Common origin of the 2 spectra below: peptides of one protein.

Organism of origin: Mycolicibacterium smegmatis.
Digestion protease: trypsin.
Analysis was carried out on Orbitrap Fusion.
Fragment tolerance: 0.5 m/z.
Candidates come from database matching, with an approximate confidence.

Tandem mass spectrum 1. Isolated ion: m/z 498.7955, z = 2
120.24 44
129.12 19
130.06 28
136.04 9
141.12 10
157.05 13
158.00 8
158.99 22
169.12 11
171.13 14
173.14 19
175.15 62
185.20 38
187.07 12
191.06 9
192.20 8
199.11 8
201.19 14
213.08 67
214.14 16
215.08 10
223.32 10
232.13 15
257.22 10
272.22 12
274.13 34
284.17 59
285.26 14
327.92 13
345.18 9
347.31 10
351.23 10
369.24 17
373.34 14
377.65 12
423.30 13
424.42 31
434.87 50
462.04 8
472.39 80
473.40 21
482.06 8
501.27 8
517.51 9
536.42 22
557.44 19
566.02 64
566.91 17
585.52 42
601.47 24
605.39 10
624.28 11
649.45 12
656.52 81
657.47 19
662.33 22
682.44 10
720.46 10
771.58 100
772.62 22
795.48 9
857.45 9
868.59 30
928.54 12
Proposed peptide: GAPDAIVVVR (high)
Marked peaks: 129.12 b2; 175.15 y1; 257.22 y2-NH3; 274.13 y2; 373.34 y3; 434.87 y8++; 472.39 y4; 473.40 y4 13C; 585.52 y5; 656.52 y6; 657.47 y6 13C; 771.58 y7; 772.62 y7 13C; 868.59 y8

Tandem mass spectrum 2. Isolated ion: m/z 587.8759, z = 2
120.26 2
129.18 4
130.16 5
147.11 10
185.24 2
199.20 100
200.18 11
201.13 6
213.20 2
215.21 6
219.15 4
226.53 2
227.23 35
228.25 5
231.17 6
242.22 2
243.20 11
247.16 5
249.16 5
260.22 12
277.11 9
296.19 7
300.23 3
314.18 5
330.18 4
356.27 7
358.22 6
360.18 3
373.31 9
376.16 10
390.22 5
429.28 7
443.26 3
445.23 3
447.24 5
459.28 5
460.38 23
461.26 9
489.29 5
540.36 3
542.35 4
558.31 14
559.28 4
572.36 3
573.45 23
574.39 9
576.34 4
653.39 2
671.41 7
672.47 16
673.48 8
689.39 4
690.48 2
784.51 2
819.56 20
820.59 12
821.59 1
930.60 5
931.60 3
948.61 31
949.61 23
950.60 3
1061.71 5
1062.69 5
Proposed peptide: LLEFVLSLLK (high)
Marked peaks: 129.18 y1-H2O; 130.16 y1-NH3; 147.11 y1; 199.20 a2; 227.23 b2; 242.22 y2-H2O; 243.20 y2-NH3; 260.22 y2; 373.31 y3; 443.26 y4-NH3; 460.38 y4; 461.26 y4 13C; 573.45 y5; 574.39 y5 13C; 672.47 y6; 673.48 y6 13C; 784.51 b7-H2O; 819.56 y7; 820.59 y7 13C; 930.60 y8-H2O; 948.61 y8; 949.61 y8 13C; 1061.71 y9

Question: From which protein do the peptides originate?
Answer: Threonine--tRNA ligase (thrS, A0QWG2).

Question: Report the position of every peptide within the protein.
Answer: GAPDAIVVVR (34-43), LLEFVLSLLK (432-441).

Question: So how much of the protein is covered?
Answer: The covered part amounts to 20 of 684 residues (3%).